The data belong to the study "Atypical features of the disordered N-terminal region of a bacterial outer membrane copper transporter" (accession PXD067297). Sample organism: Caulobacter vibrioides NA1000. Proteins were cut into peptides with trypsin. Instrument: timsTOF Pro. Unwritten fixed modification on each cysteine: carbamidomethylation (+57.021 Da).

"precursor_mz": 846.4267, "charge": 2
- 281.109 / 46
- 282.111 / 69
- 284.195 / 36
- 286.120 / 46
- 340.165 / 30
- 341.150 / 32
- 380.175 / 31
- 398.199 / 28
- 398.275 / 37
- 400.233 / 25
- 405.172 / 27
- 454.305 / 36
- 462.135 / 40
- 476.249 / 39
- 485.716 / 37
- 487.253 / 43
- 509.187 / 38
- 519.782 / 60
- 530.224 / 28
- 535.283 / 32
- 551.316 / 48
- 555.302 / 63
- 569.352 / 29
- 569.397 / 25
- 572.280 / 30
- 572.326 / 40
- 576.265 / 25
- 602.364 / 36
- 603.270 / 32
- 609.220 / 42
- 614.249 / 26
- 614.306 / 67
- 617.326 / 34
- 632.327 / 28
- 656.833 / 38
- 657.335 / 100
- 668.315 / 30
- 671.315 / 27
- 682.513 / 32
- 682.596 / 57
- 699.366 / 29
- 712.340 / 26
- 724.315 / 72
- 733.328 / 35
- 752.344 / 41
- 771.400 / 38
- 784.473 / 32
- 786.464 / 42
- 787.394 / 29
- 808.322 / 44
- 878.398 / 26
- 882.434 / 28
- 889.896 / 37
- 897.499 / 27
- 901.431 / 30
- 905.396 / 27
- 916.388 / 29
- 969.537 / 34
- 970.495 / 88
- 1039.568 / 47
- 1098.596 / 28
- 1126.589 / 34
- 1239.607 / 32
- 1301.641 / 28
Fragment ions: 281.109 (y2) | 380.175 (y3) | 724.315 (y7) | 284.195 (b3) | 454.305 (b5) | 897.499 (b9) | 1126.589 (b12) | 905.396 (y9-H2O) | 551.316 (b6-H2O)
Putative IDs:
- IVAIGDLSQASAGEVFD	fair, 80%
- something unlisted	speculative, 20%